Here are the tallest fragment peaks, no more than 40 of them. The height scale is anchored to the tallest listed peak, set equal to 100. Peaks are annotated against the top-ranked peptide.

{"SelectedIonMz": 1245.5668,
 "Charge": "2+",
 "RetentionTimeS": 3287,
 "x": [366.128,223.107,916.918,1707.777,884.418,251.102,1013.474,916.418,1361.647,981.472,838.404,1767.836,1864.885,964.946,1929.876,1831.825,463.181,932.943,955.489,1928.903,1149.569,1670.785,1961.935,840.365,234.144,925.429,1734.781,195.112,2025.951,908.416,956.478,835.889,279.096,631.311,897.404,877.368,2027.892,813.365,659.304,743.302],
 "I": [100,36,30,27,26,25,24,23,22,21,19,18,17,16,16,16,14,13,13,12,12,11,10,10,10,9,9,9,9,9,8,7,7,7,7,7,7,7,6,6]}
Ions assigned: y2 (234.144) | y8 (955.489) | y9 (1149.569) | y11 (1361.647) | y14 (1734.781) | y15 (1831.825) | y15(2+) (916.418) | y16 (1928.903) | y16(2+) (964.946) | y17 (2025.951) | y17(2+) (1013.474) | b2 (251.102) | b3 (366.128) | b6 (659.304) | y14-CH4SO (1670.785) | y15-CH4SO (1767.836) | y15-CH4SO(2+) (884.418) | y16-CH4SO (1864.885) | y16-CH4SO(2+) (932.943) | y17-CH4SO (1961.935) | y17-CH4SO(2+) (981.472) | a2 (223.107) | a6 (631.311) | internal PP (195.112) | internal YD (279.096) | y15(2+) M+1 (916.918)
Putative peptide: SYDVPPPPM(+15.99)EPDH(+57.02)PFYSNISK
Est. probability: 0.85
Molecular formula: C113H160N26O36S
Monoisotopic mass: 2489.1209 Da
Intensity explained: 77%
Cleavages seen: 10 of 20

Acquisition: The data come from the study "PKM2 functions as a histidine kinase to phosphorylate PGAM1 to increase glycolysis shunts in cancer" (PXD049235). Material from Homo sapiens was analysed. Recorded for this sample: strain: A549; material: cells; extract: PGAM1 immunoprecipitate, in-gel digest. The proteins had been digested by trypsin. Setup: Q Exactive HF, HCD.